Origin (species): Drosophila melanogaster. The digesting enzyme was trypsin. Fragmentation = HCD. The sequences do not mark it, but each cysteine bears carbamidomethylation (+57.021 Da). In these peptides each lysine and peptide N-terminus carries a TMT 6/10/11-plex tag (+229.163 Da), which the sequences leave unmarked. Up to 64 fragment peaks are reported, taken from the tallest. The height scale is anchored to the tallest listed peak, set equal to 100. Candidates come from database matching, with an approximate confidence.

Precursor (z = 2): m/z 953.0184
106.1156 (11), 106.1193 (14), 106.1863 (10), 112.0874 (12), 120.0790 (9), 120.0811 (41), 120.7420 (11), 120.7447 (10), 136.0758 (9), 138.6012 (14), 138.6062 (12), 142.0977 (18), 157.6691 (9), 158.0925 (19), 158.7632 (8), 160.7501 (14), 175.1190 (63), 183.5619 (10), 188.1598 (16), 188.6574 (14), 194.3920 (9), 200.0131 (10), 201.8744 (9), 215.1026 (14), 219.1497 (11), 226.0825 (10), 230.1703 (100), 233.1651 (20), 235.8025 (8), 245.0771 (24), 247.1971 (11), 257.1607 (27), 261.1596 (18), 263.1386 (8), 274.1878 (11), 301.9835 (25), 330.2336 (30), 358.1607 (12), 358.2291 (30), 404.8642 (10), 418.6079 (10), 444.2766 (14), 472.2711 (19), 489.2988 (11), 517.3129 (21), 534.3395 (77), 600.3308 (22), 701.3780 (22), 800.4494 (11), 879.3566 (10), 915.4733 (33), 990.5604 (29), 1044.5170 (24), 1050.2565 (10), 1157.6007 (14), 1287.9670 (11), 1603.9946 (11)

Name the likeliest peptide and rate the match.
- QNQTVDELVDLFVR (confidence 99%)

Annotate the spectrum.
y1	175.1190
y2	274.1878
y4	534.3395
y8	990.5604
b1	358.2291
b2	472.2711
b3	600.3308
b4	701.3780
b5	800.4494
b6	915.4733
b7	1044.5170
b8	1157.6007
y1-NH3	158.0925
y2-NH3	257.1607
y4-NH3	517.3129
a1	330.2336
a2	444.2766
internal VD	215.1026
internal LF-CO	233.1651
internal DE	245.0771
internal LF	261.1596
internal DEL	358.1607
immonium R-NH3	112.0874
immonium F	120.0811
cleaved tag	230.1703